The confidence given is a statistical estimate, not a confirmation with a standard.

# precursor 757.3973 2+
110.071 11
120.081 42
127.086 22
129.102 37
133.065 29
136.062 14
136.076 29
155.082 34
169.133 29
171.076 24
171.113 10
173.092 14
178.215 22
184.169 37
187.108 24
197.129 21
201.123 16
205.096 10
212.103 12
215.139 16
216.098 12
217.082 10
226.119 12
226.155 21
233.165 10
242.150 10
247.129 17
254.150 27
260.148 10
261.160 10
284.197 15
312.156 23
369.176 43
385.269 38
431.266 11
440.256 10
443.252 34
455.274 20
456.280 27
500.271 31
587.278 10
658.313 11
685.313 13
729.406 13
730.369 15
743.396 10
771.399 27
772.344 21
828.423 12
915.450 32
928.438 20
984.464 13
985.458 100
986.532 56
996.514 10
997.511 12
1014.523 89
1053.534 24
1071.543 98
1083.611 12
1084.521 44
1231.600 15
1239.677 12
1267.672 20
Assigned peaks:
247.13: y2
443.25: y4
500.27: y5
743.40: y8
1083.61: y11
587.28: b5
658.31: b6
771.40: b7
828.42: b8
915.45: b9
1014.52: b10
1071.54: b11
1267.67: b13
996.51: b10-H2O
997.51: b10-NH3
1053.53: b11-H2O
173.09: a2
986.53: a10
1239.68: a13
242.15: int(ALG)
254.15: int(VGP)
312.16: int(PVD)
369.18: int(GPVD)
Assignment: EATERALGSVGPVDL [very high]
Precursor error: +1.1 ppm | Bonds covered: 9 of 14 | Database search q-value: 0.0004 | From protein: L-xylulose reductase (DCXR, Q7Z4W1) | Organism: Homo sapiens | Observed mass: 1512.780 Da | Order not fixed by the main ion series: E1-E4, P12-V13, D14-L15

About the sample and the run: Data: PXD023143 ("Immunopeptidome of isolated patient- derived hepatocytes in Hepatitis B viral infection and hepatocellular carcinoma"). The material is from Homo sapiens. A protease was not used on the sample before the peptides were measured. Fragmentation: HCD; instrument: Orbitrap Fusion Lumos.